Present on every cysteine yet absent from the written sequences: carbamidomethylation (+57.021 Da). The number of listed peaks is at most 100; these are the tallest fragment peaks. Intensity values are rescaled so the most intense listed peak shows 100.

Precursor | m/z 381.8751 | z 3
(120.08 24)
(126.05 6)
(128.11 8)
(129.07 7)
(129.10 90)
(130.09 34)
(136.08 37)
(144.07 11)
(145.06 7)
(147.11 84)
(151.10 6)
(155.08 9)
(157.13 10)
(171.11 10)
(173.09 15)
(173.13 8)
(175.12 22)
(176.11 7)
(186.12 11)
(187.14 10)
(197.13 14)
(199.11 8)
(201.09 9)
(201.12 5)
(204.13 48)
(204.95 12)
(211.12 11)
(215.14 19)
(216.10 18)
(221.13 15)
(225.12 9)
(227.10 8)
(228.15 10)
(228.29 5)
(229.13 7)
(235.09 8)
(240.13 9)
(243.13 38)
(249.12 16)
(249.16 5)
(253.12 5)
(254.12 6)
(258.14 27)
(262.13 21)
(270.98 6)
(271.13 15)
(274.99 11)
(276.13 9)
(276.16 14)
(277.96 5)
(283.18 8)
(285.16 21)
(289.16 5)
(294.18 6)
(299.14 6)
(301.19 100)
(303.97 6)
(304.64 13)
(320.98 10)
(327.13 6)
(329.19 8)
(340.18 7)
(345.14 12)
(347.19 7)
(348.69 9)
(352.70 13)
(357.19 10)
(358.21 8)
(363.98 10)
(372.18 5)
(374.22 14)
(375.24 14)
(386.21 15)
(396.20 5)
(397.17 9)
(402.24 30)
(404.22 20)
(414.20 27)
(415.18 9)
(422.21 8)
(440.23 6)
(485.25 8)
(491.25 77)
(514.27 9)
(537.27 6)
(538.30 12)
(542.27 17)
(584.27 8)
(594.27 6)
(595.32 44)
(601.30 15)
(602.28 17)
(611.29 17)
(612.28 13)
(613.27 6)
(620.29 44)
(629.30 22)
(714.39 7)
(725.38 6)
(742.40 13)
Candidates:
1. AREQGSLTPGK, 99%
Mods: none | Chemical formula: C47H82N16O17 | Explained intensity: 38% | Backbone bonds with an ion: 9 of 10 | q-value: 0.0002 | Species: Bombyx mori | Measured neutral mass: 1142.603 Da | Order not shown by the fragments: A1-R2
Peak annotations: 301.19 is y3, 129.10 is y1-H2O, 147.11 is y1, 204.13 is y2, 130.09 is y1-NH3, 402.24 is y4, 258.14 is int. GSL, 629.30 is b6, 611.29 is b6-H2O, 542.27 is b5, 601.30 is a6, 386.21 is int. QGSL, 612.28 is b6-NH3, 211.12 is b2-NH3, 186.12 is y2-H2O, 357.19 is b3, 228.15 is b2, 514.27 is a5, 240.13 is int. GSL-H2O, 329.19 is a3, 283.18 is y3-H2O, 485.25 is b4, 151.10 is y3++, 249.16 is y5-H2O++

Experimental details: The sample under study is from Bombyx mori. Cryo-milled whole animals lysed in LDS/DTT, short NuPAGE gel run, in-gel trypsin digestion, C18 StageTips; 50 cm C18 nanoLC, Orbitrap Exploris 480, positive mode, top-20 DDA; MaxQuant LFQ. Conditions of this sample: material: whole animal; time: egg, freshly laid (white); stage: egg. The peptides result from digestion with trypsin. Acquired on Orbitrap Exploris 480 with HCD.